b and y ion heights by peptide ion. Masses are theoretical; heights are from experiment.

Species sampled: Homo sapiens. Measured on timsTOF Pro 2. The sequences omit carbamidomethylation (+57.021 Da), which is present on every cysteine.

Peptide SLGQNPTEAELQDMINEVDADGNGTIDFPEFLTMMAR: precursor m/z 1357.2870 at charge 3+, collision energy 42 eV
246.16, 44 y2
258.14, 18 b3
377.20, 91 y3
386.20, 53 b4
500.25, 85 b5
508.24, 24 y4
548.27, 51 y9 2+
597.30, 8 b6
609.28, 79 y5
621.80, 93 y10 2+
698.35, 32 b7
722.37, 40 y6
735.86, 50 y12 2+
786.38, 29 y13 2+
814.89, 31 y14 2+
827.39, 58 b8
869.44, 44 y7
871.92, 21 y15 2+
898.43, 51 b9
900.43, 31 y16 2+
957.94, 16 y17 2+
993.46, 56 y18 2+
998.48, 19 y8
1027.47, 56 b10
1050.97, 50 y19 2+
1095.53, 89 y9
1100.51, 33 y20 2+
1140.55, 31 b11
1165.03, 45 y21 2+
1222.05, 67 y22 2+
1242.60, 28 y10
1268.61, 41 b12
1278.59, 56 y23 2+
1344.11, 40 y24 2+
1357.63, 100 y11
1383.64, 7 b13
1401.62, 48 y25 2+
1465.65, 28 y26 2+
1470.71, 39 y12
1514.68, 8 b14
1522.20, 27 y27 2+
1571.76, 29 y13
1586.72, 34 y28 2+
1622.24, 7 y29 2+
1627.76, 49 b15
1628.78, 41 y14
1686.76, 20 y30 2+

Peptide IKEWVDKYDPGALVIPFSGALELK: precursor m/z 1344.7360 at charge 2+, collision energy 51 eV
961.54, 100 y9
1173.69, 24 y11
1177.59, 80 b9
1511.88, 49 y15
1626.91, 29 y16

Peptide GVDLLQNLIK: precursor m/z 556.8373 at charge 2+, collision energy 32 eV
272.12, 30 b3
373.28, 52 y3
487.32, 26 y4
615.38, 100 y5
728.47, 65 y6
841.55, 29 y7
853.48, 10 b8
956.58, 27 y8

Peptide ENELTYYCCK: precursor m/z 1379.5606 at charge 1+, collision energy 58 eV
467.17, 16 y3
486.22, 100 b4
587.27, 90 b5
630.24, 39 y4
793.30, 14 y5
894.35, 14 y6
913.39, 32 b7
1136.48, 19 y8

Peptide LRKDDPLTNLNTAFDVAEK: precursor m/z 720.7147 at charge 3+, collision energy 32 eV
257.16, 25 b4 2+
276.16, 18 y2
314.67, 16 b5 2+
347.19, 28 y3
363.20, 46 b6 2+
398.29, 36 b3
419.74, 38 b7 2+
440.72, 17 y8 2+
446.26, 37 y4
470.27, 34 b8 2+
513.31, 21 b4
527.29, 69 b9 2+
561.29, 17 y5
583.83, 100 b10 2+
611.31, 47 y11 2+
628.34, 63 b5
640.85, 21 b11 2+
661.83, 5 y12 2+
691.38, 11 b12 2+
708.36, 38 y6
718.38, 27 y13 2+
725.39, 21 b6
726.89, 25 b13 2+
766.90, 11 y14 2+
779.39, 72 y7
800.43, 11 b14 2+
824.41, 23 y15 2+
838.48, 31 b7
857.94, 53 b15 2+
880.44, 73 y8
907.48, 13 b16 2+
939.53, 11 b8
942.99, 7 b17 2+
994.48, 53 y9
1007.52, 18 b18 2+
1053.57, 5 b9
1107.57, 13 y10
1166.65, 14 b10
1221.61, 21 y11
1280.70, 18 b11
1322.66, 5 y12
1381.74, 5 b12
1435.74, 23 y13

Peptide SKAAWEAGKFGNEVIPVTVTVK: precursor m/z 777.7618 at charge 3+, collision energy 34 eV
287.17, 20 b3
347.23, 23 y3
358.21, 40 b4
372.24, 32 y7 2+
428.78, 15 y8 2+
446.30, 11 y4
465.25, 27 b9 2+
538.78, 16 b10 2+
542.83, 7 y10 2+
544.29, 59 b5
547.34, 27 y5
567.29, 19 b11 2+
624.31, 58 b12 2+
628.37, 68 y12 2+
646.41, 5 y6
673.33, 16 b6
688.83, 7 b13 2+
738.37, 58 b14 2+
743.47, 100 y7
744.37, 23 b7
765.95, 37 y14 2+
794.91, 36 b15 2+
801.39, 11 b8
829.98, 49 y16 2+
843.44, 28 b16 2+
856.55, 21 y8
894.50, 33 y17 2+
929.48, 5 b9
955.62, 12 y9
987.54, 35 y18 2+
1023.06, 30 y19 2+
1043.55, 29 b20 2+
1058.58, 6 y20 2+
1076.55, 12 b10
1255.73, 6 y12
1402.79, 12 y13
1588.81, 14 b15

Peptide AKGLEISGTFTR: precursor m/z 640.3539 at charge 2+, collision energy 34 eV
499.29, 51 b5
524.28, 44 y4
581.30, 56 y5
668.34, 100 y6
699.40, 10 b7
781.42, 76 y7
910.46, 46 y8
1023.55, 43 y9
1080.57, 82 y10

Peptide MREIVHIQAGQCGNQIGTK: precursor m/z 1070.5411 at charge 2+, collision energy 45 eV
717.39, 22 y7
766.40, 100 b6
879.49, 90 b7
1062.50, 90 y10
1078.58, 100 b9
1133.54, 92 y11
1263.66, 20 b11